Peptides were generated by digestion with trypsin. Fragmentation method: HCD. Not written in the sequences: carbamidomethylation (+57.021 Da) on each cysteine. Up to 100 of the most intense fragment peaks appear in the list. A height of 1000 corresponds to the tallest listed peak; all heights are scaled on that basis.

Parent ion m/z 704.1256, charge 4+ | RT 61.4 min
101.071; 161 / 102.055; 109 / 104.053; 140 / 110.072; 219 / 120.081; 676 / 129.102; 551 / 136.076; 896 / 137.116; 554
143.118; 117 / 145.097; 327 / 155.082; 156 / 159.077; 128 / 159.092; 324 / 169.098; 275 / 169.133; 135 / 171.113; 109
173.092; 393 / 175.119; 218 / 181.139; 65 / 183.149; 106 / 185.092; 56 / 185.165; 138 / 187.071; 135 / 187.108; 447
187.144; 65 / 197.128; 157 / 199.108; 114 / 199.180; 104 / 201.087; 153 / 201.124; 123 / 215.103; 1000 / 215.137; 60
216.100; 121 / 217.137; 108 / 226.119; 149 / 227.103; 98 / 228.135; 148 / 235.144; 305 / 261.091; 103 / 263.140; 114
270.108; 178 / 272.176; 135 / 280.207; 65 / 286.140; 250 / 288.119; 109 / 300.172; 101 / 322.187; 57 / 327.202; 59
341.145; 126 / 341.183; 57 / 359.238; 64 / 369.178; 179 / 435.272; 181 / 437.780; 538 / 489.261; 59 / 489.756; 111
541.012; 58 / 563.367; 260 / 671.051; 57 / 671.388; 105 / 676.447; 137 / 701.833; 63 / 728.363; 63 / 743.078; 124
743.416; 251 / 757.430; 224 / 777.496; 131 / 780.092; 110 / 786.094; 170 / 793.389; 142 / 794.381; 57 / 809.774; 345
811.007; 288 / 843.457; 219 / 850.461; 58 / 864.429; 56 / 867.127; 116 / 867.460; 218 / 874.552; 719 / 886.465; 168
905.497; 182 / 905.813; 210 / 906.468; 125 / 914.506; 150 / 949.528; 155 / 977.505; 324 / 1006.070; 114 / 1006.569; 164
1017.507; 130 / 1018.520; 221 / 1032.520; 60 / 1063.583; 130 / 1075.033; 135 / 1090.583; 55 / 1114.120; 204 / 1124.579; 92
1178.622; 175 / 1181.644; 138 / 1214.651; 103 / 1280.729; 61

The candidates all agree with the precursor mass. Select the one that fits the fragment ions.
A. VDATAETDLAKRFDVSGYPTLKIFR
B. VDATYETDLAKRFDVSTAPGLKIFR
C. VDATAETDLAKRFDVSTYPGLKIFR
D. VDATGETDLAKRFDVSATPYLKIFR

Final answer: A, VDATAETDLAKRFDVSGYPTLKIFR. The number of matched b and y ions is 22 for A, 10 for B, 19 for C and 10 for D.

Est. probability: 99%
Annotated peaks: 215.103 b2+ | 136.076 Imm-Y | 874.552 y7+ | 120.081 Imm-F | 437.780 y7++ | 187.108 a2+ | 173.092 internal AT | 809.774 y21+++ | 145.097 internal AT-CO | 563.367 y4+ | 743.416 y19+++ isotope | 286.140 b3+ | 843.457 y22+++ | 867.460 y23+++ isotope | 175.119 y1+ | 1114.120 y19++ | 905.497 y15-NH3++ | 435.272 y3+ | 369.178 b4-H2O+ | 270.108 internal DAT-H2O | 1178.622 y20++ | 786.094 y20+++ | 1006.569 y17++ isotope | 197.128 internal TL-H2O | 155.082 internal AT-H2O | 949.528 y16++ | 201.087 internal AE | 676.447 y5+ | 187.071 internal DA | 777.496 y6+ | 1063.583 y18++ | 159.077 internal DA-CO | 743.078 y19+++ | 867.127 y23+++ | 199.108 internal PT | 1006.070 y17++ | 102.055 Imm-E | 288.119 internal DAT | 171.113 internal PT-CO | 671.388 y17+++ isotope | 187.144 internal TL-CO | 1280.729 y11+ | 215.137 internal TL | 322.187 y2+ | 671.051 y17+++